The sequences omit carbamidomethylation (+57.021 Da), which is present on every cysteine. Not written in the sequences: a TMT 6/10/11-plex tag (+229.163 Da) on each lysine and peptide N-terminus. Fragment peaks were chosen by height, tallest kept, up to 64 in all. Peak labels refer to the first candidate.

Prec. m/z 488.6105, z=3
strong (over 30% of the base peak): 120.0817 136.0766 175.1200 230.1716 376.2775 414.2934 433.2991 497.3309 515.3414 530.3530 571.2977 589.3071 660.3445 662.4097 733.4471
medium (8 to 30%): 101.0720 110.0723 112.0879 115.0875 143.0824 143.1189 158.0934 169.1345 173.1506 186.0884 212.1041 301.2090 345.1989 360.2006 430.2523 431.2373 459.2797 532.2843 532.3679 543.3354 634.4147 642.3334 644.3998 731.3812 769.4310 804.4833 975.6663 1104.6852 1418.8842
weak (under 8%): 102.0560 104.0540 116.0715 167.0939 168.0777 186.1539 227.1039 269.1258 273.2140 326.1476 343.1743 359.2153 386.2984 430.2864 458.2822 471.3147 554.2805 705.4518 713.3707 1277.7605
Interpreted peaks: [(175.1200, "y1 +R"), (360.2006, "y3 +GQ"), (431.2373, "y4 +A"), (532.2843, "y5 +T"), (589.3071, "y6 +G"), (660.3445, "y7 +A"), (731.3812, "y8 +A"), (301.2090, "b1 +A"), (414.2934, "b2 +I"), (515.3414, "b3 +T"), (662.4097, "b4 +F"), (733.4471, "b5 +A"), (804.4833, "b6 +A"), (158.0934, "y1-NH3"), (343.1743, "y3-NH3"), (571.2977, "y6-H2O"), (642.3334, "y7-H2O"), (713.3707, "y8-H2O"), (497.3309, "b3-H2O"), (644.3998, "b4-H2O"), (273.2140, "a1"), (386.2984, "a2"), (634.4147, "a4"), (705.4518, "a5"), (115.0875, "int. AA-CO"), (143.0824, "int. AA"), (186.0884, "int. GQ"), (101.0720, "immonium Q"), (112.0879, "immonium R-NH3"), (120.0817, "immonium F"), (230.1716, "whole tag")]
Interpretation: AITFAAAGTAGQR
Reliability: very high
Chemical formula: C61[13C]4H107N18[15N]O19 | Error: +0.1 ppm | Cleavages seen: 11 of 12 | Protein match: aldehyde dehydrogenase (NAD(+)) (H16_A3345, Q0K6F7) | Position in protein: 280-292 | Species: Cupriavidus necator

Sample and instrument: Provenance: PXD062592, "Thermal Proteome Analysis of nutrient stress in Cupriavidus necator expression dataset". The analysed material came from Cupriavidus necator H16. enzyme=trypsin. Acquisition was done on Q Exactive. Fragment peaks have been charge-reduced to 1+ wherever their charge could be determined.